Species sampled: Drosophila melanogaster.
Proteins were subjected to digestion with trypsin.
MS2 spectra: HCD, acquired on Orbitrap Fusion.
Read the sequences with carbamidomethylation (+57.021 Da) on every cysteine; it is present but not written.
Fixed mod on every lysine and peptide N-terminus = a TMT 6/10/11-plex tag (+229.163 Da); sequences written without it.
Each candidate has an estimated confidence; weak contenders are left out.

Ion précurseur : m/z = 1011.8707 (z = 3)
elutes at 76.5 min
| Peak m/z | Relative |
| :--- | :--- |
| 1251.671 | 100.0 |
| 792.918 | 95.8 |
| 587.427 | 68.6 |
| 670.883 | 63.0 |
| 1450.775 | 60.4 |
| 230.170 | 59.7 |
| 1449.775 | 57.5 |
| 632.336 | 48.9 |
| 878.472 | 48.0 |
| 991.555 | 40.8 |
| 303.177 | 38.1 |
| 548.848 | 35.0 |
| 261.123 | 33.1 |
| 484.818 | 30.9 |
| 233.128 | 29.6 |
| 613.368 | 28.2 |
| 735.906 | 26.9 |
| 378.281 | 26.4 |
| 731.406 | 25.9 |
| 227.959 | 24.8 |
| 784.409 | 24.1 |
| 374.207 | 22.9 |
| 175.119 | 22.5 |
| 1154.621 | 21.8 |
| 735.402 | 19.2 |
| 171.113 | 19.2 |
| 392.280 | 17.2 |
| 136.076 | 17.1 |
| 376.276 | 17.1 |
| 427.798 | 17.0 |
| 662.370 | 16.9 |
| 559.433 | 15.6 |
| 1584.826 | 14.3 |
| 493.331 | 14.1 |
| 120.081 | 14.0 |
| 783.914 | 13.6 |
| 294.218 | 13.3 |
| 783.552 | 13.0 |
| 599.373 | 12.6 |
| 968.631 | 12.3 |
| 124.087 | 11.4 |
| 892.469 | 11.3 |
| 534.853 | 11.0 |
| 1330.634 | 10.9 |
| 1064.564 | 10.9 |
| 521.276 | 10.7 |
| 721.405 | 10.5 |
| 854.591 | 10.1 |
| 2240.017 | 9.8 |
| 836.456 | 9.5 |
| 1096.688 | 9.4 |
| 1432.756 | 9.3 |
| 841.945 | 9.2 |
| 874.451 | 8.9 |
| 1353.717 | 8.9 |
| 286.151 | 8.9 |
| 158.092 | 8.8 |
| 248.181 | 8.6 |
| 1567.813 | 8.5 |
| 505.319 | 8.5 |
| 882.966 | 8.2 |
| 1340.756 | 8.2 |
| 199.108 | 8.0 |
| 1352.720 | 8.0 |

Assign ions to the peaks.
175.119 = y_1+, 303.177 = y_2+, 632.336 = y_5+, 731.406 = y_6+, 878.472 = y_7+, 991.555 = y_8+, 1154.621 = y_9+, 1251.671 = y_10+, 1352.720 = y_11+, 1449.775 = y_12+, 587.427 = b_1+, 294.218 = b_1++, 783.552 = b_3+, 392.280 = b_3++, 854.591 = b_4+, 427.798 = b_4++, 968.631 = b_5+, 484.818 = b_5++, 1096.688 = b_6+, 548.848 = b_6++, 613.368 = b_7++, 1340.756 = b_8+, 670.883 = b_8++, 735.402 = b_9++, 1584.826 = b_10+, 792.918 = b_10++, 158.092 = y_1-NH3+, 286.151 = y_2-NH3+, 1432.756 = y_12-NH3+, 662.370 = b_8-NH3++, 1567.813 = b_10-NH3+, 783.914 = b_10-H2O++, 784.409 = b_10-NH3++, 882.966 = b_12-H2O++, 559.433 = a_1+, 171.113 = internal VA, 199.108 = internal PT, 233.128 = internal PY-CO, 261.123 = internal PY, 374.207 = internal PYL, 521.276 = internal PYLF, 120.081 = imm. F, 136.076 = imm. Y, 230.170 = tag ion, 735.906 = b_9++ 13C, 1353.717 = y_11+ 13C, 1450.775 = y_12+ 13C

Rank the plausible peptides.
1. KPVANQEDEDPTPYLFVSLEQR (99%)

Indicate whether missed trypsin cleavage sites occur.
Missed cleavages: none.

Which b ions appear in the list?
b1, b3, b4, b5, b6, b7, b8, b9 and b10.

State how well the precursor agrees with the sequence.
Using the theoretical m/z of 1011.8693, one obtains an error of +1.4 ppm.

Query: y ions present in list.
y1, y2, y5, y6, y7, y8, y9, y10, y11 and y12.